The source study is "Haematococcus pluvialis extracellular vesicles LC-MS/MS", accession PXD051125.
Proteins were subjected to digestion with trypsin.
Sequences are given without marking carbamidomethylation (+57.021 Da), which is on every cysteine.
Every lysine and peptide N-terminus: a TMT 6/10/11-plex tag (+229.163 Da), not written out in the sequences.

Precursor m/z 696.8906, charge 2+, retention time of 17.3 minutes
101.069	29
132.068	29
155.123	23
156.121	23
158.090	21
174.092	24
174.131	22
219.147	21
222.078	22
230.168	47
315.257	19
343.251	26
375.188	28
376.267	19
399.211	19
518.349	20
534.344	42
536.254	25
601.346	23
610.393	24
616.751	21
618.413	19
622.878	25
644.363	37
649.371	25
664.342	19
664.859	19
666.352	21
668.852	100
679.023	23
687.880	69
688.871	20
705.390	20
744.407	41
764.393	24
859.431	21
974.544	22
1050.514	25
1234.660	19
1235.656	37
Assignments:
376.27,y1 +K
534.34,y3 +SA
649.37,y4 +D
764.39,y5 +N(+0.98)
1050.51,y8 +ASQ
343.25,b1 +I
744.41,b5
859.43,b6 +D
315.26,a1
687.88,precursor-H2O²⁺
230.17,whole tag
Possible peptides:
#1 IASQN(+0.98)DSAK 98%
Mods: deamidation on N5
Formula: C53[13C]8H103N13[15N]2O21
Monoisotopic mass: 1391.7662 Da
Error: +0.3 ppm
From protein: tRNA-synt_1 domain-containing protein (HaLaN_20229, A0A699ZSJ7)
Order not fixed by the main ion series: A2-Q4, S7-A8